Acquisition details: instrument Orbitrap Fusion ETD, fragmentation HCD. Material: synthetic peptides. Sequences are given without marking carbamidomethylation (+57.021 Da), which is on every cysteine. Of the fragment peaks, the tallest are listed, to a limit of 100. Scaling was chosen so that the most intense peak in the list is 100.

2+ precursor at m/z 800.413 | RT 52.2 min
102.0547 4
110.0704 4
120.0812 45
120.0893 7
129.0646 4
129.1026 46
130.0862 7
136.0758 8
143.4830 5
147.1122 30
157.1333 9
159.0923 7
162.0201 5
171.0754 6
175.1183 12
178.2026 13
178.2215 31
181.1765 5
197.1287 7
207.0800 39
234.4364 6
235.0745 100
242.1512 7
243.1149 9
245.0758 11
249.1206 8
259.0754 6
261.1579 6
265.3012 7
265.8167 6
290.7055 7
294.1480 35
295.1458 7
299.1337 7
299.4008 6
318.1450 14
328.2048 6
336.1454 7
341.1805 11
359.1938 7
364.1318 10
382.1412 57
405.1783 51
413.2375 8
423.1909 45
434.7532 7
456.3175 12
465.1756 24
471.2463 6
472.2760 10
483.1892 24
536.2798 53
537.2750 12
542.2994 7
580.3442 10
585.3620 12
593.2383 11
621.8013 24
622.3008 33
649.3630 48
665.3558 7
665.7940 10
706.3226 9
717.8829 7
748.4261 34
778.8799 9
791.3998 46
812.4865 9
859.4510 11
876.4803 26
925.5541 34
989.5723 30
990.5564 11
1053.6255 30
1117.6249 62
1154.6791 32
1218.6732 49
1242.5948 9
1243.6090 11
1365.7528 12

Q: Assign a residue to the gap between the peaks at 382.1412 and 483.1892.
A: The step is 101.0480; threonine (T) has residue mass 101.0477 and matches it.

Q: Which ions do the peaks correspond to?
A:
102.05 imm E
120.08 imm F
129.06 internal-GA
129.10 y1-H2O
130.09 y1-NH3
147.11 y1
171.08 b2-CH4SO
207.08 a2
235.07 b2
242.15 internal-LQ
249.12 internal-FT
294.15 y2
295.15 y2 isotope
318.15 b3-CH4SO
359.19 y3-CH4SO
364.13 b3-H2O
382.14 b3
405.18 y3-H2O
423.19 y3
465.18 b4-H2O
472.28 y4-CH4SO
483.19 b4
536.28 y4
537.28 y4 isotope
585.36 y5-CH4SO
593.24 b6-H2O
649.36 y5
706.32 b7-H2O
717.88 y13-H2O^2+
748.43 y6
791.40 precursor-H2O^2+
812.49 y7-CH4SO
859.45 y7-NH3
876.48 y7
989.57 y8
1053.63 y10-CH4SO
1117.62 y10
1154.68 y11-CH4SO
1218.67 y11
1365.75 y12

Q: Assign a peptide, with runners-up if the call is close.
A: M(ox)SFTGALQVLIEM(ox)K
ID confidence: 99%
Other contenders: none close